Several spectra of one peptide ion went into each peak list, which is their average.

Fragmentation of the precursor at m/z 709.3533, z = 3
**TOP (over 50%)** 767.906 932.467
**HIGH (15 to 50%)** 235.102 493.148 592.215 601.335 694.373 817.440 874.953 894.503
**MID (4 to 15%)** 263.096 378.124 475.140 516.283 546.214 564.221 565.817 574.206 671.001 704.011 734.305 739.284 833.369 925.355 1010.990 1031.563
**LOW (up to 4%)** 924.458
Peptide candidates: {"DFN(+0.98)DVFWAVHPGGPAILNR": "firm, 99%"}
Modified residues: deamidation on N3 | Calculated monoisotopic mass: 2125.0381 Da | Share of listed intensity explained: 94% | Order not shown by the fragments: P11-R19
Annotated peaks:
y17^2+ 932.47
y14^2+ 767.91
y13^2+ 694.37
y9 894.50
y15^2+ 817.44
b4 493.15
a2 235.10
b5 592.22
y12^2+ 601.34
y16^2+ 874.95
b2 263.10
b6 739.28
a5 564.22
y10^2+ 516.28
b5-H2O 574.21
y18^3+ 671.00
y11^2+ 565.82
b3 378.12
y10 1031.56
b7 925.36
b4-H2O 475.14

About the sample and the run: Source species: Zea mays. Fragmentation = CID.